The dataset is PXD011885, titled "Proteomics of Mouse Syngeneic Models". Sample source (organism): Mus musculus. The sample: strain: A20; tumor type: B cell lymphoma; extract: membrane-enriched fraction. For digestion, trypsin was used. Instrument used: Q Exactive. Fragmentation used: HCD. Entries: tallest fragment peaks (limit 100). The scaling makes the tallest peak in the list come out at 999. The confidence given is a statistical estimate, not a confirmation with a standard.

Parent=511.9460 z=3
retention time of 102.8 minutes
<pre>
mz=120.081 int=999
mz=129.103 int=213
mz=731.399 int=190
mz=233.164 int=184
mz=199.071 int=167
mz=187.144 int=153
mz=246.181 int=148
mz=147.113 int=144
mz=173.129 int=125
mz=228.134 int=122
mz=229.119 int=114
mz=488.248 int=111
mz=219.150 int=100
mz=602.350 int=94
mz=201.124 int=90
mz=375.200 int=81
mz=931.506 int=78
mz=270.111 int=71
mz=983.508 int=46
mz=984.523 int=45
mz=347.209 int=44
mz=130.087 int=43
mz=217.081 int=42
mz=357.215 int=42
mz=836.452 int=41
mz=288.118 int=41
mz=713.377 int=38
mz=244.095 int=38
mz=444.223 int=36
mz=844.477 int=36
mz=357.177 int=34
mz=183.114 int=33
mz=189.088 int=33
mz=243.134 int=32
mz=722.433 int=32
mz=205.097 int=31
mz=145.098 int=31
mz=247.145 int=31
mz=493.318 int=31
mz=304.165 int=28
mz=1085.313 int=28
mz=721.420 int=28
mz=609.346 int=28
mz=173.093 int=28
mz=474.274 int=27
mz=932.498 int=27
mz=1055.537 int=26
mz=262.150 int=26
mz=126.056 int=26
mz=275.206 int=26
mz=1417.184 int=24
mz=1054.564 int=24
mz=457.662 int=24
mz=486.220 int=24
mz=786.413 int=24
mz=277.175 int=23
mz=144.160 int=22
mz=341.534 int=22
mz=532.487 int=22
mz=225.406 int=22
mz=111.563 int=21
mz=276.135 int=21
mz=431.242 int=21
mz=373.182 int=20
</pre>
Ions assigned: 147.113 = y1+ +K, 246.181 = y2+ +V, 602.350 = y5+ +NLE, 731.399 = y6+ +E, 844.477 = y7+ +L, 931.506 = y8+ +S, 247.145 = b2+ +VF, 304.165 = b3+ +G, 375.200 = b4+ +A, 474.274 = b5+ +V, 129.103 = y1-H2O+, 130.087 = y1-NH3+, 357.215 = y3-H2O+, 713.377 = y6-H2O+, 219.150 = a2+, 347.209 = a4+, 173.129 = internal SL-CO, 183.114 = internal SL-H2O, 189.088 = internal ES-CO, 199.071 = internal ES-H2O, 201.124 = internal SL, 205.097 = internal FG, 217.081 = internal ES, 228.134 = internal NL, 229.119 = internal VE, 243.134 = internal LE, 244.095 = internal EN, 276.135 = internal FGA, 357.177 = internal LEN, 486.220 = internal ENLE, 120.081 = Imm-F
Best candidate: VFGAVESLENLEVK, 0.99
Mods: none
Formula: C69H112N16O23
Calculated monoisotopic mass: 1532.8086 Da
Precursor error: +4.9 ppm
Share of listed intensity explained: 71%
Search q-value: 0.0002
Species: Mus musculus